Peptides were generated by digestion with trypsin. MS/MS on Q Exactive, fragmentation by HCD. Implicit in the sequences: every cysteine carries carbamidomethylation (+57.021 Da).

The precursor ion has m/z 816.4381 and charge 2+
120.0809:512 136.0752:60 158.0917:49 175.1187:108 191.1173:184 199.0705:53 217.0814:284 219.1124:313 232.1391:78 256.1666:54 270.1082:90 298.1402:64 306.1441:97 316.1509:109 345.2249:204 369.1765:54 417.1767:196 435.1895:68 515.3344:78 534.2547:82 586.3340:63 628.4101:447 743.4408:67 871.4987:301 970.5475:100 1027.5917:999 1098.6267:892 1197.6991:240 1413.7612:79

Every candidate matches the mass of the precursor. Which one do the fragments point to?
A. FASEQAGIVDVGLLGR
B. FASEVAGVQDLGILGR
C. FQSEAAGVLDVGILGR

B, namely FASEVAGVQDLGILGR. Matches (b and y ions) = 9 for A, 15 for B and 4 for C.

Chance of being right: 99%
Annotation:
y1 175.1187
y2 232.1391
y3 345.2249
y5 515.3344
y6 628.4101
y7 743.4408
y8 871.4987
y10 1027.5917
y11 1098.6267
y12 1197.6991
y14 1413.7612
b2 219.1124
b3 306.1441
b4 435.1895
b5 534.2547
y1-NH3 158.0917
b4-H2O 417.1767
a2 191.1173
int(SE-H2O) 199.0705
int(SE) 217.0814
int(SEV-H2O) 298.1402
int(SEV) 316.1509
imm F 120.0809